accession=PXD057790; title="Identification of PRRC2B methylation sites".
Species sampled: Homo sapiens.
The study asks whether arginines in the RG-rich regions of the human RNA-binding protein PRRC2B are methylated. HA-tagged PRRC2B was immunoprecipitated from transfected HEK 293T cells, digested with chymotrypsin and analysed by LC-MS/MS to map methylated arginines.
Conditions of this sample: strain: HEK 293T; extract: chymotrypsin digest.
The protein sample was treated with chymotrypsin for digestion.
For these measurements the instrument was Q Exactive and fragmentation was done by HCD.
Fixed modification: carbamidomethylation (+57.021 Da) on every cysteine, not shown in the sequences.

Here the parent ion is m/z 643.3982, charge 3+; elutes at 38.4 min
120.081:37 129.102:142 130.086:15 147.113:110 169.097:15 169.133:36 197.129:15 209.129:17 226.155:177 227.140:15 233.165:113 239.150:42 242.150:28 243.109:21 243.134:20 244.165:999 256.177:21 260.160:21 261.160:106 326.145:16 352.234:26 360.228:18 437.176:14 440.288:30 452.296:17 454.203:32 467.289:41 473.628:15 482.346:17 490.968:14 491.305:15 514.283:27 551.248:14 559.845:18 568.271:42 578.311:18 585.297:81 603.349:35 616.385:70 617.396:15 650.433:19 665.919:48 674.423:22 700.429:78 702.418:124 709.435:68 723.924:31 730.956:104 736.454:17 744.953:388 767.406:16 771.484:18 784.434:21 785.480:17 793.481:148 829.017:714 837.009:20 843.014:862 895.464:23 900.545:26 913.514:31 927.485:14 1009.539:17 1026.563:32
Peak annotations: y1 +K = 147.113, y2 +P = 244.165, y4 +PV = 440.288, y15(2+) = 723.924, y17(2+) +LI = 837.009, b2 +VR = 256.177, b4 +LI = 482.346, b6 +PA = 650.433, b8(2+) +PR = 452.296, b11(2+) +GTG = 559.845, b12(2+) +I = 616.385, b13(2+) +V = 665.919, b14(2+) +S = 709.435, b15(2+) +A = 744.953, b16(2+) +P = 793.481, b17(2+) +V = 843.014, y1-18 = 129.102, y1-17 = 130.086, y2-18 = 226.155, y2-17 = 227.140, b2-17 = 239.150, b2-17(2+) = 120.081, b3-17 = 352.234, b4-17(2+) = 233.165, b14-18(2+) = 700.429, int PA = 169.097, int PV-28 = 169.133, int PV = 197.129
Sequence: VRLIPAPRGTGIVSAPVPK 0.99
Modified residues: none
Theoretical neutral mass: 1927.1731 Da
Mass error: -0.2 ppm
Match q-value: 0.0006
Protein match: Small ribosomal subunit protein uS5 (RPS2, P15880)
Position in protein: 193-211
Precursor neutral mass: 1927.173 Da
Cleavage: one end was not made by the enzyme